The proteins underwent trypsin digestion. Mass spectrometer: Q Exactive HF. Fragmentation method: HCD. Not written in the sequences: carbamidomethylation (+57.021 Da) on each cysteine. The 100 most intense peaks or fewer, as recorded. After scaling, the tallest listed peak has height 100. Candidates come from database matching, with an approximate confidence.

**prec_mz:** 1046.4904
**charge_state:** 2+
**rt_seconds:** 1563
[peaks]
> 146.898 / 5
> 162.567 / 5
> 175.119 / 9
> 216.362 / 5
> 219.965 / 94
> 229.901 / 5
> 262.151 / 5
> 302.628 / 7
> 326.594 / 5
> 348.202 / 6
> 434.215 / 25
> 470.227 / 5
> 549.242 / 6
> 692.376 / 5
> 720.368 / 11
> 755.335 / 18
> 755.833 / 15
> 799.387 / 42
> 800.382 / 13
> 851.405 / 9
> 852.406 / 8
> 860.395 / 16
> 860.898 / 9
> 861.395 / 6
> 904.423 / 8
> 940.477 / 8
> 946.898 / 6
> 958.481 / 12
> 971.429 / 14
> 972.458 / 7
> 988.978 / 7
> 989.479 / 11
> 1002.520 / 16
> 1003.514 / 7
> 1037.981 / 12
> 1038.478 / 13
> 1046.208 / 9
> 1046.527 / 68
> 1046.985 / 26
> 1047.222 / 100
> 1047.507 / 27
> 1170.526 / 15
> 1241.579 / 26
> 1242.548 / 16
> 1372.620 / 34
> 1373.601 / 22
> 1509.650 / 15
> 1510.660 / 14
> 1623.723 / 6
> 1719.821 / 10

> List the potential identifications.
1. N(+0.98)GLSPIHMAAQGDHLDCVR (0.98)

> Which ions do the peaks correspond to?
y1 175.119
PIH internal 348.202
y3 434.215
b5 470.227
y4 549.242
a7 692.376
b7 720.368
y13^2 755.335
y13^2 13C 755.833
y6 799.387
b8 851.405
b8 13C 852.406
y15^2 860.395
y15^2 13C 860.898
y15^2 13C2 861.395
b9-H2O 904.423
y8 971.429
y18^2 988.978
y18^2 13C 989.479
precursor-NH3^2 1037.981
precursor-NH3^2 13C 1038.478
y10 1170.526
y11 1241.579
y12 1372.620
y13 1509.650
y13 13C 1510.660
y15 1719.821

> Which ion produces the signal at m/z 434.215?
The m/z 434.215 peak is y3, meaning the last 3 residues (CVR), charge 1+.

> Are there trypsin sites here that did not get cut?
No, none.